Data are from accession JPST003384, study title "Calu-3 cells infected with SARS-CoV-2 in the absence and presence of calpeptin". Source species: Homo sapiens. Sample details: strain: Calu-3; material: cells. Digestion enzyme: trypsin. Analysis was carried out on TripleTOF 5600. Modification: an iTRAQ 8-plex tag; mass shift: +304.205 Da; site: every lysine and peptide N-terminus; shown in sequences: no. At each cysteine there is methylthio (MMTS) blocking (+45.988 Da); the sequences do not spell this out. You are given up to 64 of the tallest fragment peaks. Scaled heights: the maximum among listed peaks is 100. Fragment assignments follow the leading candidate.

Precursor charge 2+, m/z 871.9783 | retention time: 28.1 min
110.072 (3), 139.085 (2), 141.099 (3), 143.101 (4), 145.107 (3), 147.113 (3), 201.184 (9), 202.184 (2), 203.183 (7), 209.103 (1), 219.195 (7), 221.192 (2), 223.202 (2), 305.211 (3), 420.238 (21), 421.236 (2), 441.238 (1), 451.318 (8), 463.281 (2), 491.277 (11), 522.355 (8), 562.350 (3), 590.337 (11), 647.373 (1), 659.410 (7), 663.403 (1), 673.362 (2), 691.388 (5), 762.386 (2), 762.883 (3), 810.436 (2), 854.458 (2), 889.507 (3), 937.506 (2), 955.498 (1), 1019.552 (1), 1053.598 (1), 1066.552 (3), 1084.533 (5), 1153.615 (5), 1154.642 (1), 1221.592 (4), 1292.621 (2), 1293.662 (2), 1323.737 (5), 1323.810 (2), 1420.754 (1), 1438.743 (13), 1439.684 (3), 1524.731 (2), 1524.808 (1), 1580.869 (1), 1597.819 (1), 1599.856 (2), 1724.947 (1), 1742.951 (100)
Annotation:
110.072 imm. H
305.211 cleaved tag
420.238 b1
451.318 y1
463.281 a2
491.277 b2
522.355 y2
562.350 a3
590.337 b3
659.410 y3
691.388 b4
854.458 b5
889.507 y5
937.506 b6-H2O
955.498 b6
1066.552 b7-H2O
1084.533 b7
1153.615 y7
1221.592 b8
1292.621 b9
1323.737 y9
1742.951 prec
Rank 1: DAVTYTEHAK
Conf.: high
Modified residues: only the fixed ones | Elemental formula: C63[13C]14H123N19[15N]2O24 | Explained intensity: 69% | Protein: Histone H4 (H4C1, P62805) | Residues: 69-78 | Taxon: Homo sapiens | Observed mass: 1741.942 Da | Order not shown by the fragments: none